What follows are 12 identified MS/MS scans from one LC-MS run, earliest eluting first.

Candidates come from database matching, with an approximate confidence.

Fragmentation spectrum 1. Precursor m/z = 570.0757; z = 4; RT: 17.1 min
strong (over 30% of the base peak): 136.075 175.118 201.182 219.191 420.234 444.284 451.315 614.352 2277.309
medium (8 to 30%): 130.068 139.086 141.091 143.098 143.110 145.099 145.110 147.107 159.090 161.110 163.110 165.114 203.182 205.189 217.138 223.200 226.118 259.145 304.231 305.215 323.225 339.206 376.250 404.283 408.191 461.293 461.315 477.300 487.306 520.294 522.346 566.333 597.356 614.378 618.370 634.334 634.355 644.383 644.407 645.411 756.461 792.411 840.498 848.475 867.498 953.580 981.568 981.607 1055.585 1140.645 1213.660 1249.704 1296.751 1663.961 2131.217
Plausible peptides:
1) (itraq8)-RPFYLYSK(itraq8)PQITR - 0.90
Molecular formula: C93[13C]14H169N27[15N]2O25
Theoretical neutral mass: 2276.3255 Da
Ion assignments: 136.08 imm. Y | 2277.31 precursor | 614.35 y5 | 175.12 y1 | 981.57 b5 | 1663.96 b8 | 953.58 a5 | 1296.75 y8 | 259.15 y2-NH3 | 461.32 b1 | 1213.66 b7-H2O

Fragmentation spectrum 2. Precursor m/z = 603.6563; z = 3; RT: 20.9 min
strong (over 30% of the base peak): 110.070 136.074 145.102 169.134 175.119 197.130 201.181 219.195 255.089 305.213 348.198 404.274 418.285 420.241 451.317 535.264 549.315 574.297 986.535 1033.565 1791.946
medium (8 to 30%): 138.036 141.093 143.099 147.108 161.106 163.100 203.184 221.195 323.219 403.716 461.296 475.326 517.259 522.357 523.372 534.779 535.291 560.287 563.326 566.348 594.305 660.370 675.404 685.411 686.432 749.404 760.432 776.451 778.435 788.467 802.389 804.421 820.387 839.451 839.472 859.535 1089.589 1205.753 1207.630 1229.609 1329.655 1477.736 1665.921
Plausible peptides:
1) (itraq8)-RESELNNINFLR - 0.90
Molecular formula: C71[13C]7H129N24[15N]O24
Theoretical neutral mass: 1807.9847 Da
Ion assignments: 305.21 whole tag | 986.54 y8-NH3 | 175.12 y1 | 549.32 y4 | 1033.57 b6 | 574.30 b7++ | 403.72 b4++ | 660.37 b3-NH3 | 776.45 y6

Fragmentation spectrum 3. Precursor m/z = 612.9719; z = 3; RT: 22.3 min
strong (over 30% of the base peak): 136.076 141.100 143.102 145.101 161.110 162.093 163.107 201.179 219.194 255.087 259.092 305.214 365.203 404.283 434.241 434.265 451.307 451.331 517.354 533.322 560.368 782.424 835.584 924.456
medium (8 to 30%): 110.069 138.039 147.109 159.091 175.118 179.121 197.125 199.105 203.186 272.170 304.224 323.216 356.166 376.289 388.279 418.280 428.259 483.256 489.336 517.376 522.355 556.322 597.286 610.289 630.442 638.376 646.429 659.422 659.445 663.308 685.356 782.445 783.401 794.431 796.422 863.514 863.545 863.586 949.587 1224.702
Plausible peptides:
1) (itraq8)-EVFDEMPEQGVPR - 0.90
Molecular formula: C73[13C]7H125N20[15N]O26S
Theoretical neutral mass: 1835.9031 Da
Protein match: Smr domain-containing protein (Ahy_B01g057105, A0A445B0D7)
Position in protein: 167-179
Ion assignments: 533.32 b2 | 305.21 whole tag | 924.46 b5 | 272.17 y2 | 556.32 y5 | 175.12 y1 | 428.26 y4 | 685.36 y6

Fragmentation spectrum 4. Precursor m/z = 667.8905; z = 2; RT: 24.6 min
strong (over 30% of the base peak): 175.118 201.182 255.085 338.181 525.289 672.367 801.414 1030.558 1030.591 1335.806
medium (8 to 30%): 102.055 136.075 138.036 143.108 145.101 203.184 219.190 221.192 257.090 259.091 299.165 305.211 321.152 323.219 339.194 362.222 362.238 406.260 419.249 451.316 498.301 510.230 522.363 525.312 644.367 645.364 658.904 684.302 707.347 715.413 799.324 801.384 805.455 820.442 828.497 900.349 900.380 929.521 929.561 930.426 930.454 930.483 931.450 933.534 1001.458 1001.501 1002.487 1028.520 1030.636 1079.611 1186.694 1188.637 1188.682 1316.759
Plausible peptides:
1) (itraq8)-TTIANLIER - 0.90
Molecular formula: C51[13C]7H103N16[15N]O18
Theoretical neutral mass: 1333.7872 Da
Ion assignments: 175.12 y1 | 715.41 y6 | 305.21 whole tag | 102.06 imm. E | 406.26 b1 | 658.90 precursor-H2O++ | 644.37 y5 | 828.50 y7

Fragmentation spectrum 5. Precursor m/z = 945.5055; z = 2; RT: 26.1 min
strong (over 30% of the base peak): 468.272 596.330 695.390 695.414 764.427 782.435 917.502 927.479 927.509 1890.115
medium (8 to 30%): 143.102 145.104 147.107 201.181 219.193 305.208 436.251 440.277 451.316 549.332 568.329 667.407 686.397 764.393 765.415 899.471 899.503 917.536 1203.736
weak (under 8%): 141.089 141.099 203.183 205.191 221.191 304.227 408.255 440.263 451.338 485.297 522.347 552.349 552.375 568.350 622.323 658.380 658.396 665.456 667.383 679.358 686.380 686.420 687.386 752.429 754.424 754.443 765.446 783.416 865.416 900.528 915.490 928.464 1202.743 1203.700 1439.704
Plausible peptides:
1) (itraq8)-MGEGWTC(cam)VITK(itraq8) - 0.90
Molecular formula: C69[13C]14H136N20[15N]2O23S2
Theoretical neutral mass: 1889.0000 Da
Protein match: Uncharacterized protein (Ahy_Scaffold1g107437, A0A444WVW5)
Position in protein: 43-53
Ion assignments: 436.25 b1 | 451.32 y1 | 865.42 b5 | 408.26 a1 | 552.38 y2 | 622.32 b3 | 665.46 y3 | 1439.70 b10

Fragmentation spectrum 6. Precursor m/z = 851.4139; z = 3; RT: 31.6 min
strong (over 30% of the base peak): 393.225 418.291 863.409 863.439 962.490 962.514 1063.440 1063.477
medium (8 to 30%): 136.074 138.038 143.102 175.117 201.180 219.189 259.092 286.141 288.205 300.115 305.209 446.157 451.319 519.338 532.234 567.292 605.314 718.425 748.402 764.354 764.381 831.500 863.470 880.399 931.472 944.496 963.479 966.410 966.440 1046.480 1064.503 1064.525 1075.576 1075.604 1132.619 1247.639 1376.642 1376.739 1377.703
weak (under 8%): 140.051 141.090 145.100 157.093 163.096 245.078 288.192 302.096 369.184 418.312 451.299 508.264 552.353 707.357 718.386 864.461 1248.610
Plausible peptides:
1) (itraq8)-LTNDDVLGDEIPSDQQDAFR - 0.99
Molecular formula: C101[13C]7H170N29[15N]O41
Theoretical neutral mass: 2551.2345 Da
Protein match: mRNA guanylyltransferase (Ahy_B02g061019, A0A445AK04)
Position in protein: 338-357
Ion assignments: 1063.48 y9 | 863.44 b5 | 962.51 b6 | 393.23 y3 | 418.29 b1 | 764.38 y6 | 175.12 y1 | 305.21 whole tag | 1075.60 b7 | 748.40 b4 | 966.44 y8 | 944.50 b6-H2O | 1132.62 b8 | 1247.64 b9 | 286.14 internal LGD | 519.34 b2 | 532.23 y9++ | 302.10 internal GDE

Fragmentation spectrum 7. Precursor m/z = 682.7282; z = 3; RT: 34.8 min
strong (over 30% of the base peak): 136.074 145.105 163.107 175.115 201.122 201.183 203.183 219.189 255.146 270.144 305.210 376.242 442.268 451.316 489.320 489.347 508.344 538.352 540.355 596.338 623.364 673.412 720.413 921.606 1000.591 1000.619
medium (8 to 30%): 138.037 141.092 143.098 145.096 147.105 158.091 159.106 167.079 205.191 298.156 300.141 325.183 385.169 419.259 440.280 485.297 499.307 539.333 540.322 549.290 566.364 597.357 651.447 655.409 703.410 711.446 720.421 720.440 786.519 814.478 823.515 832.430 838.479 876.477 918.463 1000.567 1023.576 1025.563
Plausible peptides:
1) (itraq8)-ALPSLVDINVPDGK(itraq8) - 0.99
Molecular formula: C78[13C]14H156N22[15N]2O27
Theoretical neutral mass: 2045.1982 Da
Ion assignments: 376.24 b1 | 451.32 y1 | 305.21 whole tag | 1000.59 b7 | 508.34 y2 | 673.41 b4 | 623.36 y3 | 655.41 b4-H2O | 720.42 y4

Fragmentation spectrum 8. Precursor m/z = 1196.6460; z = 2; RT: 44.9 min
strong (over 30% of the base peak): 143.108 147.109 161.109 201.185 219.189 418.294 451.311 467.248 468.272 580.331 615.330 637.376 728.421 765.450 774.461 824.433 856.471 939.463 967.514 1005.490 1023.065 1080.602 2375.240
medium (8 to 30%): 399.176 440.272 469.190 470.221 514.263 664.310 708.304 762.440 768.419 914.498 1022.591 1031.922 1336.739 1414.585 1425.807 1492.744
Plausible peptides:
1) (itraq8)-YFLQAEQQLSDQWK(itraq8) - 0.99
Molecular formula: C96[13C]14H166N26[15N]2O31
Theoretical neutral mass: 2391.2684 Da
Protein match: Xaa-Pro aminopeptidase P (Ahy_B05g079414, A0A444Z9S5)
Position in protein: 70-83
Ion assignments: 451.31 y1 | 615.33 b2 | 856.47 b4 | 765.45 y3 | 967.51 y5 | 468.27 b1 | 728.42 b3 | 1080.60 y6 | 824.43 y11-NH3++ | 1336.74 y8 | 440.27 a1

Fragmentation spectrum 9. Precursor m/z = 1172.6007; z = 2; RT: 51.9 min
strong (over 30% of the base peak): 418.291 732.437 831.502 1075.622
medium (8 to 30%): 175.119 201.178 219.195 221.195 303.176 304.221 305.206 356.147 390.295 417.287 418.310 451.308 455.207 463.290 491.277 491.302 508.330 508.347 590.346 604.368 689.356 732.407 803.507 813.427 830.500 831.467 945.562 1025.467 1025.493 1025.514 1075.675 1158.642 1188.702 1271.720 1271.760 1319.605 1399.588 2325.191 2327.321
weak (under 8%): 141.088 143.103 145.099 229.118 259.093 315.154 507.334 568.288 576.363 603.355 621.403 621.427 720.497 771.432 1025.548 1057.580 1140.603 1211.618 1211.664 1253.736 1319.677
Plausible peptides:
1) (itraq8)-WVLEIGDSDPDIFYTNR - 0.90
Molecular formula: C100[13C]7H158N25[15N]O33
Theoretical neutral mass: 2343.1690 Da
Protein match: Beta-amylase (Ahy_B03g067031, A0A445A5U4)
Position in protein: 208-224
Ion assignments: 813.43 y6 | 1025.51 y8 | 945.56 b5 | 463.29 a1 | 491.30 b1 | 175.12 y1 | 1399.59 y12 | 1319.68 b9

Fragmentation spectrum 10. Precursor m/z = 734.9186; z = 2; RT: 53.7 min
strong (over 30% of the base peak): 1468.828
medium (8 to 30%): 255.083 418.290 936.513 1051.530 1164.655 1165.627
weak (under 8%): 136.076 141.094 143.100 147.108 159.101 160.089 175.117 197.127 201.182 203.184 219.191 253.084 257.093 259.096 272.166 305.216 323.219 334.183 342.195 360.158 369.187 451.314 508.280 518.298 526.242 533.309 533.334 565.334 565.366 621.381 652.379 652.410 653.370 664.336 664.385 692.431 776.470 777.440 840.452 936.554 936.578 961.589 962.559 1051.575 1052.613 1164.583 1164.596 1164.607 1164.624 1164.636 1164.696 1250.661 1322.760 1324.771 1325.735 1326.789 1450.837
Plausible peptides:
1) (itraq8)-IDMIALSFVR - 0.90
Molecular formula: C60[13C]7H113N16[15N]O17S
Theoretical neutral mass: 1467.8426 Da
Ion assignments: 1468.83 precursor | 936.51 y8 | 418.29 b1 | 1051.58 y9 | 533.33 b2 | 175.12 y1 | 777.44 b4 | 508.28 y4 | 621.38 y5

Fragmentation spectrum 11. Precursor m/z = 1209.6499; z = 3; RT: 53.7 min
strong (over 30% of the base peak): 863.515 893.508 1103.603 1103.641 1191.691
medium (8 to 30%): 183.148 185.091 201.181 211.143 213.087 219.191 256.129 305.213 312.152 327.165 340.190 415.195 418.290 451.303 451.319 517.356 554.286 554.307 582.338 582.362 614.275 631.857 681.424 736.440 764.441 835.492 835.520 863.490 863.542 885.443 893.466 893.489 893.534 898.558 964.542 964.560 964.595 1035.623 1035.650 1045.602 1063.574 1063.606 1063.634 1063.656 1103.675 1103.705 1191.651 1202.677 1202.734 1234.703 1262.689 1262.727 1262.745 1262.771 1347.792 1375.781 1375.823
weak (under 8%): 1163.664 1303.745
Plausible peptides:
1) (ac)-AAAAARPIVTVQALEGDMATDSAATVPLPDVMK(itraq8) - 0.99
Molecular formula: C150[13C]7H264N41[15N]O51S2
Theoretical neutral mass: 3625.9002 Da
Ion assignments: 1103.64 y7 | 893.51 y5 | 1191.69 b12 | 863.52 b9 | 681.42 y3 | 451.32 y1 | 554.31 b6 | 1063.63 b11 | 327.17 b4 | 631.86 b13++ | 582.36 y2 | 185.09 b2 | 256.13 b3 | 1262.73 b13 | 764.44 b8 | 964.56 b10 | 1045.60 b11-H2O | 211.14 internal PI | 213.09 internal PD | 1375.82 b14 | 835.52 a9 | 183.15 internal PI-CO | 305.21 whole tag | 1202.73 y8 | 1303.75 y9

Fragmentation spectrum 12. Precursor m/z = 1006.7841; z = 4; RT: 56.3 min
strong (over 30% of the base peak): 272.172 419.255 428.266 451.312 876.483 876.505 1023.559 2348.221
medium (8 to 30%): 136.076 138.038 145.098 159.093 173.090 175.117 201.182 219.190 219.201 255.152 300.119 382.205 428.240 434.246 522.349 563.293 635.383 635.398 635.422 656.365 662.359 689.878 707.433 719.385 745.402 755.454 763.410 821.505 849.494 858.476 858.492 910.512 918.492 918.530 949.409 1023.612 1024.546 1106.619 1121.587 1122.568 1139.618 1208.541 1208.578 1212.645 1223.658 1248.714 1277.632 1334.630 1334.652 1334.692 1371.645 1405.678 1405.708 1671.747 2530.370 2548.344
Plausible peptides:
1) (itraq8)-EEVTLFLGNAGTAMRPLTAAVTAAGGNTSYVLDGVPR - 0.90
Molecular formula: C169[13C]7H287N48[15N]O56S
Theoretical neutral mass: 4023.1042 Da
Ion assignments: 428.27 y4 | 272.17 y2 | 876.51 b5 | 2348.22 b20 | 1023.56 b6 | 563.29 b2 | 1334.65 y13 | 763.41 b4 | 745.40 b4-H2O | 662.36 b3 | 136.08 imm. Y | 656.37 y6 | 175.12 y1 | 2548.34 b22 | 1121.59 y34+++ | 755.45 y7 | 1277.63 y12 | 858.49 b5-H2O | 434.25 b1 | 2530.37 b22-H2O | 918.49 y8 | 1405.71 y14 | 173.09 internal TA

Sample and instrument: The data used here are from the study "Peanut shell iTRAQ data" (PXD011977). Sample origin: Arachis hypogaea. Conditions of this sample: run type: fraction series; material: shell; extract: high-pH reversed-phase peptide fraction; itraq channels: mixed treatment conditions. Digest: trypsin. For these measurements the instrument was TripleTOF 5600.